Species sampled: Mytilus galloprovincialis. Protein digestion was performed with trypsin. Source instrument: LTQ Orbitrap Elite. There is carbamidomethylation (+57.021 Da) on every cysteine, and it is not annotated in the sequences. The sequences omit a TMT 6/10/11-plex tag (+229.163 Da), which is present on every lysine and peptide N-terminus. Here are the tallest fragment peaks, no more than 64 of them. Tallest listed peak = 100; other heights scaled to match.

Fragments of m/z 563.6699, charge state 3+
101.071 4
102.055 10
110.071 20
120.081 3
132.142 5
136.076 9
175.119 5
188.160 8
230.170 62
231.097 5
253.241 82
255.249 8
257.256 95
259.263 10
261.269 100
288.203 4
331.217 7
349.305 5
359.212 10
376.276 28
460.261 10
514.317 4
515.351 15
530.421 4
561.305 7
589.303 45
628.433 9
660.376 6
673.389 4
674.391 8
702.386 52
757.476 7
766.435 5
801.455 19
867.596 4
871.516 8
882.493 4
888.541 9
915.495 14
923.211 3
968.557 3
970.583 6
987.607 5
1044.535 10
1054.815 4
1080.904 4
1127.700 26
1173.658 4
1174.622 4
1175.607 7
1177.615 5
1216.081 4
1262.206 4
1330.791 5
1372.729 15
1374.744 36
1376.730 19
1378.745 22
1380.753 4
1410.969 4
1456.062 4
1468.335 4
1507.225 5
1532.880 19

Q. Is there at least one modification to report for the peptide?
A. No, none.

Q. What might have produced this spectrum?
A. ETELVNELRK
How sure: very high, 99%

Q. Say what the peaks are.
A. y1 +K (376.276) | y5 (888.541) | y6 +V (987.607) | y9 +TEL (1330.791) | b1 +E (359.212) | b2 +T (460.261) | b3 +E (589.303) | b4 +L (702.386) | b5 +V (801.455) | b6 +N (915.495) | b7 +E (1044.535) | y2-NH3 (515.351) | y3-NH3 (628.433) | y4-NH3 (757.476) | y5-NH3 (871.516) | y6-NH3 (970.583) | a1 (331.217) | a3 (561.305) | a4 (674.391) | imm(E) (102.055) | cleaved tag (230.170)